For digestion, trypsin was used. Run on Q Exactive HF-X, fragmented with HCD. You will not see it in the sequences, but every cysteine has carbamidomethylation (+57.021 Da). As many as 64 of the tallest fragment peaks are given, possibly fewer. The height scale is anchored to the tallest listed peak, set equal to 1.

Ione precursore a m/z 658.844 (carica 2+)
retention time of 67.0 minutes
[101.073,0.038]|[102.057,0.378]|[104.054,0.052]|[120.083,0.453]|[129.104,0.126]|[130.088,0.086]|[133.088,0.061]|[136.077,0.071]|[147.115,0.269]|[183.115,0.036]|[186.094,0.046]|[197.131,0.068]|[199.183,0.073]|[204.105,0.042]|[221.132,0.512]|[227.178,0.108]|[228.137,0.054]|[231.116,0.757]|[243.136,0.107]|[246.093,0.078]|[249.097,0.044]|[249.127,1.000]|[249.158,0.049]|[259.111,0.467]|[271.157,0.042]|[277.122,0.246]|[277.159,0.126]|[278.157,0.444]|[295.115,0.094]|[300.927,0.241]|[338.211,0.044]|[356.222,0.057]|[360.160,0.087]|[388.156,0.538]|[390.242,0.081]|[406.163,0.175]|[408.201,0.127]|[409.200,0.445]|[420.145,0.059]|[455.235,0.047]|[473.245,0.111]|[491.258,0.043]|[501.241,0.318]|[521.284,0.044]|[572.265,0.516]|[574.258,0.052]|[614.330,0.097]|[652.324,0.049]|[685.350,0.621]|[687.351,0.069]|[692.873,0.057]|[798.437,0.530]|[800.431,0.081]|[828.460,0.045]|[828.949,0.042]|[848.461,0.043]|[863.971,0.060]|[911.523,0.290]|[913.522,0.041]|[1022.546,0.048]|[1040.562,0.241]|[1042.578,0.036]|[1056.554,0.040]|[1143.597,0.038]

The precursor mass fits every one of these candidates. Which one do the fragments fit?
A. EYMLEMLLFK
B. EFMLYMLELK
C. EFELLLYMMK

The answer is C. Compare the matched b and y ions: 1 for A, 3 for B and 10 for C.

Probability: 0.99
Peak assignments:
102.057	a1
104.054	immonium M
120.083	immonium F
129.104	y1-H2O
130.088	y1-NH3
136.077	immonium Y
147.115	y1
199.183	internal-LL-CO
227.178	internal-LL
243.136	internal-EL
249.127	a2
259.111	b2-H2O
277.122	b2
277.159	internal-LY
278.157	y2
295.115	internal-YM
338.211	internal-ELL-H2O
356.222	internal-ELL
388.156	b3-H2O
390.242	internal-LLY
406.163	b3
408.201	internal-LYM
409.200	y3
501.241	b4-H2O
521.284	internal-LLYM
572.265	y4
614.330	b5-H2O
685.350	y5
798.437	y6
911.523	y7
1040.562	y8